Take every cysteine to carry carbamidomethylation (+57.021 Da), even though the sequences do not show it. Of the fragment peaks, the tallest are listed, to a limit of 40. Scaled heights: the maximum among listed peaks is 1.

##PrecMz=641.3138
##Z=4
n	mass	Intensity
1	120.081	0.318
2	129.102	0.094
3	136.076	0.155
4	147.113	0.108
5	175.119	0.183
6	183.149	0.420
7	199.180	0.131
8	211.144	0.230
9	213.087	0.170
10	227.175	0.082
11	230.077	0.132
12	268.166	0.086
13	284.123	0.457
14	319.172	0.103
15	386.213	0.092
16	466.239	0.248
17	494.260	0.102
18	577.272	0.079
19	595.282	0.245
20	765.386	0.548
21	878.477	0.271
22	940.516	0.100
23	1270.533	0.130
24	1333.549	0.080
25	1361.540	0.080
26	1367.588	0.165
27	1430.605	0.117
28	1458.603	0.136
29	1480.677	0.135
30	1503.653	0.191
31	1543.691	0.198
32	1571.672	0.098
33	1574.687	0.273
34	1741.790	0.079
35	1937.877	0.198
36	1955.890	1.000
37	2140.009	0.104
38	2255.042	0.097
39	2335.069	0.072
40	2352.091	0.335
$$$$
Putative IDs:
1. LPPDALPGNLAGQECILGLEFSGR, carrying a calcium ion in place of two protons (+37.947 Da) at an undetermined site	0.90
Peaks accounted for: y1 (175.119), y3 (319.172), y4 (466.239), y5 (595.282), y7 (765.386), y8 (878.477), y13 (1503.653), y14 (1574.687), y18 (1955.890), y20 (2140.009), y21 (2255.042), y22 (2352.091), b2 (211.144), b5 (494.260), b15 (1571.672), y5-H2O (577.272), y18-H2O (1937.877), y22-NH3 (2335.069), a2 (183.149), a15 (1543.691), internal IL-CO (199.180), internal PD (213.087), internal IL (227.175), internal LPG (268.166), internal PDA (284.123), F immonium (120.081)

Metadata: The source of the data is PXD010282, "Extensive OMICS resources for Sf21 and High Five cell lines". Species in the dataset: Spodoptera frugiperda and Trichoplusia ni. The sample: strain: Sf21; material: cells; extract: tryptic peptides, high pH reversed-phase prefractionated; method: MaxQuant Andromeda peak list, HCD FTMS. Protein cleavage by trypsin. Note that fragments of known charge are reported as if singly charged.